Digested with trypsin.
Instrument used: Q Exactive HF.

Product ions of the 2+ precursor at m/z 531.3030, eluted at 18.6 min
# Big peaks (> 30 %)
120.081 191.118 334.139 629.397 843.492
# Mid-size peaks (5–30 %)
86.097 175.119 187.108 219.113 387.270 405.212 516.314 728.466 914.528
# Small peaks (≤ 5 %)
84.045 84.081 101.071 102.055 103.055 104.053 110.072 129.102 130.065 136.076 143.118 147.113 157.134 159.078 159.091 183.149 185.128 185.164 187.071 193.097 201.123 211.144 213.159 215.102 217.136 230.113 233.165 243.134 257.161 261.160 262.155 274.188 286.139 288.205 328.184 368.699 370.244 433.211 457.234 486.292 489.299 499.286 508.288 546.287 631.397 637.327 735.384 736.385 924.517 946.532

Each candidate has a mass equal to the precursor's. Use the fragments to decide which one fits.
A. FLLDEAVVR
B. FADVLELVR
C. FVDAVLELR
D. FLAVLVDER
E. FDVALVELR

Candidate B.

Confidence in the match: very strong
Annotated peaks:
| m/z | ion |
|---|---|
| 175.119 | y1 |
| 274.188 | y2 |
| 387.270 | y3 |
| 516.314 | y4 |
| 629.397 | y5 |
| 728.466 | y6 |
| 843.492 | y7 |
| 914.528 | y8 |
| 219.113 | b2 |
| 334.139 | b3 |
| 433.211 | b4 |
| 546.287 | b5 |
| 257.161 | y2-NH3 |
| 370.244 | y3-NH3 |
| 499.286 | y4-NH3 |
| 191.118 | a2 |
| 405.212 | a4 |
| 159.078 | AD-CO internal |
| 185.164 | VL-CO internal |
| 187.071 | AD internal |
| 187.108 | DV-CO internal |
| 213.159 | VL internal |
| 215.102 | DV internal |
| 243.134 | LE internal |
| 286.139 | ADV internal |
| 328.184 | DVL internal |
| 84.045 | E-H2O immonium |
| 86.097 | L/I immonium |
| 102.055 | E immonium |
| 120.081 | F immonium |